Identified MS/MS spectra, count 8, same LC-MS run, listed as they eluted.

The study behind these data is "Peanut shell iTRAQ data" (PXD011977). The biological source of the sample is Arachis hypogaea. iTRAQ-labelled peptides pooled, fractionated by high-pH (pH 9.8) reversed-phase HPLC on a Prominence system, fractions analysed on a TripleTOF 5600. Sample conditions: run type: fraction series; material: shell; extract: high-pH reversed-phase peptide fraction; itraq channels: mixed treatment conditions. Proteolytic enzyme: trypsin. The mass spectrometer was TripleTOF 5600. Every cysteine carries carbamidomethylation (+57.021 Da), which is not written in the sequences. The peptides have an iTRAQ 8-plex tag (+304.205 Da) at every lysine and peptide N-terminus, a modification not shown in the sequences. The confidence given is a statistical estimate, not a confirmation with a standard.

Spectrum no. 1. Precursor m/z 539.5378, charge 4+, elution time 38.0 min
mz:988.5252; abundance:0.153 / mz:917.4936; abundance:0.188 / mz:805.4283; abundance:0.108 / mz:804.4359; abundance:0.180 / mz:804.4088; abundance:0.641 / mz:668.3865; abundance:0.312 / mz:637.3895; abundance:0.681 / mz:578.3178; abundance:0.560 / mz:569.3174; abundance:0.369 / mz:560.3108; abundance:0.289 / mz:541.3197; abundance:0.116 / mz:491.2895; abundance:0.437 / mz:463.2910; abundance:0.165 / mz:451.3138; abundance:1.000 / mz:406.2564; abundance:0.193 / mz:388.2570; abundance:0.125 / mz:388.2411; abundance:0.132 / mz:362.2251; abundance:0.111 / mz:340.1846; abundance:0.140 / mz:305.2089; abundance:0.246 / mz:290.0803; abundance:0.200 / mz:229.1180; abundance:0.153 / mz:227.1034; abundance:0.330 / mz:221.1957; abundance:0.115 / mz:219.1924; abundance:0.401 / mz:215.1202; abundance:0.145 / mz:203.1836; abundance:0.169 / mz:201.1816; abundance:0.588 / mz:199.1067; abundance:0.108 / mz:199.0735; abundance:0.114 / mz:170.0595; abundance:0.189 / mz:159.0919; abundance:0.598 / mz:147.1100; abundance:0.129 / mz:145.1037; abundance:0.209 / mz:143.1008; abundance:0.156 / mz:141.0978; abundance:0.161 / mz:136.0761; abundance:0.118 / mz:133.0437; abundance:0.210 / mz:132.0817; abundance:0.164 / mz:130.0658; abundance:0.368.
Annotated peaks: {"159.0919": "imm(W)", "229.1180": "int EV", "305.2089": "cleaved tag", "340.1846": "int PEL", "451.3138": "y1", "463.2910": "a1", "491.2895": "b1", "560.3108": "b2-H2O", "578.3178": "b2", "637.3895": "y2", "804.4088": "b4", "917.4936": "b5", "988.5252": "b6"}
Putative peptide: WSPELAAACEVWK (confidence 99%)
Calculated monoisotopic mass: 2154.1393 Da
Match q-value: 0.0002

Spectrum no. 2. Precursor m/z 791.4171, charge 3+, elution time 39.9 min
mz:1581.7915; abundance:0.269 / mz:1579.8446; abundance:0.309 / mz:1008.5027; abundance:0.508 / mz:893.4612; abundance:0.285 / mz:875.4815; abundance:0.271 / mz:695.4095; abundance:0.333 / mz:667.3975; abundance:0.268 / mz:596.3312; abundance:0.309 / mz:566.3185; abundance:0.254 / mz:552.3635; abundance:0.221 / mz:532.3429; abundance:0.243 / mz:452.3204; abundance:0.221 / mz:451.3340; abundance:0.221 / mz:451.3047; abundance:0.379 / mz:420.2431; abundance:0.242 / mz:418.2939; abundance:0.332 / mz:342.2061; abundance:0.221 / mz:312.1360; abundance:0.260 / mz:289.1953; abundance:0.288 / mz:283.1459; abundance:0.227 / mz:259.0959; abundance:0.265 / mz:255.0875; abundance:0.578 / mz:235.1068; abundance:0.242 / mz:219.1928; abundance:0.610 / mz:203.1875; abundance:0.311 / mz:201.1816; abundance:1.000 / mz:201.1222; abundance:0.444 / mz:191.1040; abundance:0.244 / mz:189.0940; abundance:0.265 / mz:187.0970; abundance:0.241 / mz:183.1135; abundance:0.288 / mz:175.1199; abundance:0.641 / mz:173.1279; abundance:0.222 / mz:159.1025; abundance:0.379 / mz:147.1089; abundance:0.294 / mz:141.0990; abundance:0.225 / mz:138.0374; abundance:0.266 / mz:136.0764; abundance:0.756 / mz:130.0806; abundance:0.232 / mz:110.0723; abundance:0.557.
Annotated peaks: {"110.0723": "imm(H)", "175.1199": "y1", "418.2939": "b1", "532.3429": "b2", "893.4612": "y7", "1008.5027": "y8"}
Putative peptide: INIIDTPGHVDFTLEVER (confidence 85%)
Calculated monoisotopic mass: 2371.2690 Da

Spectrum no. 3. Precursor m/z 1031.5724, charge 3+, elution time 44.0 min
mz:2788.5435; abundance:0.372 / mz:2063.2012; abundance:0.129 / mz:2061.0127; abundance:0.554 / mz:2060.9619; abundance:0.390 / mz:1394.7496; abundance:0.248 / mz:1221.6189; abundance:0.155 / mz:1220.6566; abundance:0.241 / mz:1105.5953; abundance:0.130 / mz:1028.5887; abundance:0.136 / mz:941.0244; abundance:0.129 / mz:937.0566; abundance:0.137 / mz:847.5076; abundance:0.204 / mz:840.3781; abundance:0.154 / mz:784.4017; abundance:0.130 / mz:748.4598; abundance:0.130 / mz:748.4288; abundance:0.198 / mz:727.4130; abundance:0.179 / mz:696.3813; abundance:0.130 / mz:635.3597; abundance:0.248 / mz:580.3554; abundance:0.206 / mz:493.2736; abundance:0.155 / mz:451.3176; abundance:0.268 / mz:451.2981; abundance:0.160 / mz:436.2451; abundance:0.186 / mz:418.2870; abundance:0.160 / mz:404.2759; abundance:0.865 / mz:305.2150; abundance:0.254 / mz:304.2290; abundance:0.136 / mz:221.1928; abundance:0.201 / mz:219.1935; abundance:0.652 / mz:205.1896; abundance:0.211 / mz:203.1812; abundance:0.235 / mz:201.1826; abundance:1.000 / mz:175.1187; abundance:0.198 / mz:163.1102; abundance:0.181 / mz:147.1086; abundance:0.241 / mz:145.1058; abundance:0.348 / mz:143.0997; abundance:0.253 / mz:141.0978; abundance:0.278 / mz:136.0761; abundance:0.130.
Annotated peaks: {"404.2759": "b1", "451.3176": "y1", "580.3554": "y2", "635.3597": "b4", "727.4130": "y3", "748.4598": "b5", "847.5076": "b6", "937.0566": "y11 2+", "941.0244": "b12 2+", "1028.5887": "y6", "1105.5953": "b8"}
Putative peptide: VGSSLVEEDKLDLATSLFEK (confidence 99%)
Calculated monoisotopic mass: 3091.7421 Da
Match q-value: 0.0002

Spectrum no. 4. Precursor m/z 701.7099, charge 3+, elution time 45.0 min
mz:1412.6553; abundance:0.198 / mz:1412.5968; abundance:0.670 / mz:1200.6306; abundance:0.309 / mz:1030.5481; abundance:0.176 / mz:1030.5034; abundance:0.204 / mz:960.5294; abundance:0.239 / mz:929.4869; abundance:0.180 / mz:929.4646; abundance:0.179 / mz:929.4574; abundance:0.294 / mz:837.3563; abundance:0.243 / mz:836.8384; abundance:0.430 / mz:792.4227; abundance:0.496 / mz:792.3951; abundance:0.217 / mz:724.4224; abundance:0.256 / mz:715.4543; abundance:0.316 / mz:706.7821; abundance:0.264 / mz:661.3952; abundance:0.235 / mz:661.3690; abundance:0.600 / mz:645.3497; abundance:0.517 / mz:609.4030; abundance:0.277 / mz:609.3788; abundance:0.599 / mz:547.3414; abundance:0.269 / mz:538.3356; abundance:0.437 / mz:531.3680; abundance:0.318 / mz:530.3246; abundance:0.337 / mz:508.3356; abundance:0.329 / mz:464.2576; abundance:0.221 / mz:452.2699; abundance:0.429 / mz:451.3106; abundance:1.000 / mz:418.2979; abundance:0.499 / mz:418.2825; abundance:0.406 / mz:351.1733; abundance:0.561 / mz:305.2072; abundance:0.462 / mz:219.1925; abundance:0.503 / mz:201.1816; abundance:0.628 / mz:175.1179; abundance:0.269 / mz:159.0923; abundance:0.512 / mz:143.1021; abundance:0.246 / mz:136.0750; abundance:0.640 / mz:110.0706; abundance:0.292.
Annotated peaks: {"110.0706": "imm(H)", "175.1179": "y1", "418.2979": "b1", "530.3246": "y4", "547.3414": "b2", "645.3497": "y5", "661.3952": "b3", "792.4227": "y6", "929.4869": "y7", "960.5294": "b6", "1030.5481": "y8", "1200.6306": "y10"}
Putative peptide: IENIEGLTHFDEILR (confidence 99%)
Calculated monoisotopic mass: 2102.1315 Da
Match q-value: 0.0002

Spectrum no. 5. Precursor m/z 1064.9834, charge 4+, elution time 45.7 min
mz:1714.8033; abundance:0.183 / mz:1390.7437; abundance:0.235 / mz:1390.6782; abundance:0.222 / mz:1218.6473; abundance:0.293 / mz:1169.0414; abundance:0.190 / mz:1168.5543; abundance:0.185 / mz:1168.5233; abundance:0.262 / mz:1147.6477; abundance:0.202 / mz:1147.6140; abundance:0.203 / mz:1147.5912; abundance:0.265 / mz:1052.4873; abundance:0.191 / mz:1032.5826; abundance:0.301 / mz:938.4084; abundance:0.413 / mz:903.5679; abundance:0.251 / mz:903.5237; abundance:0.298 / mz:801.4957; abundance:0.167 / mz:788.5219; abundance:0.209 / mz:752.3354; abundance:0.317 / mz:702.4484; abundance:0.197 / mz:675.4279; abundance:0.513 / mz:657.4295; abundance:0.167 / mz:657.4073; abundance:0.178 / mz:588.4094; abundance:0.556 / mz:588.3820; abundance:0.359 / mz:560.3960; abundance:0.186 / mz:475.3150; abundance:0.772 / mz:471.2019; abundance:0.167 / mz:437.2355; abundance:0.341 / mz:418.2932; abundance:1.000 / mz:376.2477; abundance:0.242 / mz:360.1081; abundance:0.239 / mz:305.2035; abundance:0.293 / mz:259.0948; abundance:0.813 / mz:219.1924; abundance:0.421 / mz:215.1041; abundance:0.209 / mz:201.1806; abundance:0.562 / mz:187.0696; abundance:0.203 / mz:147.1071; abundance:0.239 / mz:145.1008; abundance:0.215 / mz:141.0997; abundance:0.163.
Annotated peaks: {"215.1041": "y2-H2O", "418.2932": "b1", "437.2355": "int PPLE", "475.3150": "b2", "588.4094": "b3", "657.4295": "b4-H2O", "675.4279": "b4", "788.5219": "b5", "1032.5826": "b7", "1147.6140": "b8", "1168.5543": "y19 2+", "1218.6473": "b9", "1390.6782": "b11"}
Putative peptide: LGLSIDEDAGDVDADMPPLEEADADAEGSKMEEVD (confidence 90%)
Calculated monoisotopic mass: 4255.9609 Da
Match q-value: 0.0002

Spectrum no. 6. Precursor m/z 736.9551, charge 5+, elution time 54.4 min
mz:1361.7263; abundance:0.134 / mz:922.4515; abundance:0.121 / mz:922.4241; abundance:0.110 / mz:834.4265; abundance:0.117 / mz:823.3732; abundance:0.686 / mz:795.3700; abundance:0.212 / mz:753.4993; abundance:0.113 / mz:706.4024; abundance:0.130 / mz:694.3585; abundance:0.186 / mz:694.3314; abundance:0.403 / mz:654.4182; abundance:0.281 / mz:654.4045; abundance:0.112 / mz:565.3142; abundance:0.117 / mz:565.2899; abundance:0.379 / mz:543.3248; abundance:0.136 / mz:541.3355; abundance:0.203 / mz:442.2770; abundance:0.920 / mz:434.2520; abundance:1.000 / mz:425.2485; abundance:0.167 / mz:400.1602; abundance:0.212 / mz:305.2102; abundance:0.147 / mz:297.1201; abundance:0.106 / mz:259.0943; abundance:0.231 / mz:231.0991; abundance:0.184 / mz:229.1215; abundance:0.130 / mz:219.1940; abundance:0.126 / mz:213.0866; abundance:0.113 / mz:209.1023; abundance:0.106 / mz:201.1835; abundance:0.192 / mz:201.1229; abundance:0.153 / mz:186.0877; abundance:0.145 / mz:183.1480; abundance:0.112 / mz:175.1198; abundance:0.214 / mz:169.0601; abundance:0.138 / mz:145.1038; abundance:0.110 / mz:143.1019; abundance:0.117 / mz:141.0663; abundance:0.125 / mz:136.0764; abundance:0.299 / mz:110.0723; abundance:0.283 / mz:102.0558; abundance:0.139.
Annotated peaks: {"102.0558": "imm(E)", "110.0723": "imm(H)", "136.0764": "imm(Y)", "175.1198": "y1", "186.0877": "int GQ", "209.1023": "int HA", "305.2102": "cleaved tag", "400.1602": "int FDH", "425.2485": "y4-NH3", "434.2520": "b1", "442.2770": "y4", "543.3248": "y5", "565.2899": "b2", "694.3314": "b3", "823.3732": "b4", "922.4515": "b5"}
Putative peptide: EMEEVEGQTEEVIFDHLHATAFQYTPLGR (confidence 90%)
Calculated monoisotopic mass: 3679.7771 Da
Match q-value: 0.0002

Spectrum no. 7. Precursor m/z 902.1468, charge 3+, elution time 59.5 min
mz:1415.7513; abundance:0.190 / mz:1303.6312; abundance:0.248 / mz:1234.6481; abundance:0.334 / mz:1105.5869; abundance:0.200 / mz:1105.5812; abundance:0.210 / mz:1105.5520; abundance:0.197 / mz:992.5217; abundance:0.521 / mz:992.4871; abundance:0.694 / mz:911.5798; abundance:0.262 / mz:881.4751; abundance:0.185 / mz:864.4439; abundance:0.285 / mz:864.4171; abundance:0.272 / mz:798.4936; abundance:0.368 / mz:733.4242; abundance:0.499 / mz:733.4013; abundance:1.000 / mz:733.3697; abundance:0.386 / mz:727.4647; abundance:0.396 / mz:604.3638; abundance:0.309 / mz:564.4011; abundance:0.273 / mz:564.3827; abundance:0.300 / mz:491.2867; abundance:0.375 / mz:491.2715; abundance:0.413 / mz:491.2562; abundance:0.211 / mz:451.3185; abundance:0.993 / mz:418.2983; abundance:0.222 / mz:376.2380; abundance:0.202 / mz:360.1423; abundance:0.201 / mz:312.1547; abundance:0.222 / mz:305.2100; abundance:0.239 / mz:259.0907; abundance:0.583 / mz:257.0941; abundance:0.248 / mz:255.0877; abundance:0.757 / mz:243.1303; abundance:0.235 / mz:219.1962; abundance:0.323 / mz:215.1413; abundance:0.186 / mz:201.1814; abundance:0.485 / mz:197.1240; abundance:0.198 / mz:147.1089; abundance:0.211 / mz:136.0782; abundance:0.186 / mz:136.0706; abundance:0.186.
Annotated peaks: {"136.0782": "imm(Y)", "259.0907": "int EE", "305.2100": "cleaved tag", "360.1423": "int TEE", "451.3185": "y1", "491.2715": "b2", "564.4011": "y2", "604.3638": "b3", "727.4647": "y3", "733.4013": "b4", "798.4936": "y4", "864.4439": "b5", "911.5798": "y5", "992.4871": "b6", "1105.5869": "b7", "1234.6481": "b8", "1303.6312": "b9-H2O"}
Putative peptide: ADLEMQIESLTEELAYLK (confidence 99%)
Calculated monoisotopic mass: 2703.4502 Da
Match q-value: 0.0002

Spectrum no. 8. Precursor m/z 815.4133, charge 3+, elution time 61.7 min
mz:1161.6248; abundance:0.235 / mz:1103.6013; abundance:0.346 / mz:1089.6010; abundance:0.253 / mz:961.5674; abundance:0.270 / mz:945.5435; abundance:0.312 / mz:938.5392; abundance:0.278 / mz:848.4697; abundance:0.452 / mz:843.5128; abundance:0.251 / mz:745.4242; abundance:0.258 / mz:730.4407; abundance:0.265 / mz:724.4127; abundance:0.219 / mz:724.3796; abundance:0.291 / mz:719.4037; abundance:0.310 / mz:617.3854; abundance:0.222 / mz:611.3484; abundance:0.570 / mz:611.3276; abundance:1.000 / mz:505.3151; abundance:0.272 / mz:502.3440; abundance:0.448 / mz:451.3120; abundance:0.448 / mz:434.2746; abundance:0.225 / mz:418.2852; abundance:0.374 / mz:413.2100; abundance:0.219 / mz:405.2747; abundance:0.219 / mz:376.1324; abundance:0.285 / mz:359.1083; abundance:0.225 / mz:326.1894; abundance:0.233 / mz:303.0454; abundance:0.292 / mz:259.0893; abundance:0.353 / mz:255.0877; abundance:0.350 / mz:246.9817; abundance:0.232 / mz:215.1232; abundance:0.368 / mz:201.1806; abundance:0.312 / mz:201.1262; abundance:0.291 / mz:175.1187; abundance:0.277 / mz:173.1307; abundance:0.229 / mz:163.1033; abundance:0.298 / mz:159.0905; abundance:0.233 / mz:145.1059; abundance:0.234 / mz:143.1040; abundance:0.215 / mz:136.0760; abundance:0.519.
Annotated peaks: {"175.1187": "y1", "413.2100": "y8 2+", "611.3276": "y6", "848.4697": "b5", "961.5674": "b6", "1161.6248": "b8"}
Putative peptide: SIVDELEAMLDVVDPQPGGR (confidence 90%)
Calculated monoisotopic mass: 2443.2571 Da
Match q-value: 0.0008